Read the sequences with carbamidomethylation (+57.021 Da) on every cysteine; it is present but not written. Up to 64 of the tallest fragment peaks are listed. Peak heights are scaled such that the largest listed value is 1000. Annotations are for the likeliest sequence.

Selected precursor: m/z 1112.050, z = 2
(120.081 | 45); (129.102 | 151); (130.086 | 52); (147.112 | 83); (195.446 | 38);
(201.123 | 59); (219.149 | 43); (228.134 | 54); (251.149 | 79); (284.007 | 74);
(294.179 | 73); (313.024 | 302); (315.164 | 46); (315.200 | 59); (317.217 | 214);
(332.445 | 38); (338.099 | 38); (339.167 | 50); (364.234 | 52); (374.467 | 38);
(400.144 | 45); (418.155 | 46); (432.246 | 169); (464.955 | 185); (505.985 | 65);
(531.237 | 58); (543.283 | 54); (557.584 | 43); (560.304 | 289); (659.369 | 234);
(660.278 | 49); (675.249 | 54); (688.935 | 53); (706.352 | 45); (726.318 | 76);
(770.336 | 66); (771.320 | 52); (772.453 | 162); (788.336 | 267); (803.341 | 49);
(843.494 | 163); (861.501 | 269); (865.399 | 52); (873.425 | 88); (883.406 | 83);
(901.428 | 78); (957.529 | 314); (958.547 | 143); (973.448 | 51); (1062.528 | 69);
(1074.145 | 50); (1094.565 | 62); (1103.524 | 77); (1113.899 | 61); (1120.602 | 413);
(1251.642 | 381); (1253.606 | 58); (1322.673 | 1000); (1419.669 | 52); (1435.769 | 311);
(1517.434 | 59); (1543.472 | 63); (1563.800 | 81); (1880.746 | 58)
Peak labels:
- 147.11: y1 +K
- 317.22: y3 +GI
- 432.25: y4 +D
- 560.30: y5 +Q
- 659.37: y6 +V
- 772.45: y7 +L
- 843.49: y8 +A
- 957.53: y9 +N
- 1120.60: y10 +Y
- 1251.64: y11 +M
- 1322.67: y12 +A
- 1435.77: y13 +I
- 1563.80: y14 +Q
- 228.13: b3 +LGG
- 315.16: b4 +S
- 531.24: b6 +SE
- 660.28: b7 +E
- 788.34: b8 +Q
- 901.43: b9 +I
- 1103.52: b11 +AM
- 129.10: y1-18
- 130.09: y1-17
- 543.28: y5-17
- 770.34: b8-18
- 771.32: b8-17
- 883.41: b9-18
- 873.43: a9
Proposed sequence: LGGSSEEQIAMYNALVQDGIK
How sure: high, 99%
PTMs: none; Calculated mass: 2222.0889 Da; Cleavages seen: 16 of 20; Protein match: Interleukin-1 receptor type 1 (IL1R1, P14778); Location: 464-484; Order not fixed by the main ion series: L1-G3, S5-E6, G19-I20

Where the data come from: Species: Homo sapiens. Spectra were acquired by HCD fragmentation.